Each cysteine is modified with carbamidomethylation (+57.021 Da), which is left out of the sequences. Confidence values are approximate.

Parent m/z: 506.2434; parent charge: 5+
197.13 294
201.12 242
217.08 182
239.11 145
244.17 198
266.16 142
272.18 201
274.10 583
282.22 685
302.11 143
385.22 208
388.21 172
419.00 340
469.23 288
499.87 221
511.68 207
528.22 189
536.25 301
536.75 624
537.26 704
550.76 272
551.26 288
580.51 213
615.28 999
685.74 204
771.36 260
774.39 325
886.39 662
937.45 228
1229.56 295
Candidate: SADLLHHYYEIIWDEEQTHK
Confidence in the match: 0.90
Calculated mass: 2526.1816 Da | Precursor error: -0.4 ppm | Intensity explained: 51% | Protein: UPF0227 protein KPN78578_10770 (KPN78578_10770, A6T7G7) | Position in protein: 143-162 | Species: Klebsiella pneumoniae | Measured neutral mass: 2526.181 Da
Ions assigned:
* 239.11 = internal TH
* 266.16 = y2-H2O
* 274.10 = b3
* 302.11 = internal WD
* 385.22 = y3
* 469.23 = b8++
* 528.22 = y8-NH3++
* 550.76 = b9++
* 551.26 = b9++ iso1
* 615.28 = b10++
* 771.36 = y6
* 774.39 = b7
* 886.39 = y7
* 937.45 = b8
* 1229.56 = b10

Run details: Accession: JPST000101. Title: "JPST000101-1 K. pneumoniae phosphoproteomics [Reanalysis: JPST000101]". Sample organism: Klebsiella pneumoniae. Phosphoproteomics of bacteria using a phosphopeptide enrichment protocol designed to identify over 1000 phosphopeptides from a single bacterial sample, used to define serine/threonine phosphorylation motifs. Sample details: extract: phosphopeptide enrichment. Protein cleavage by trypsin. Analysis was carried out on TripleTOF 5600.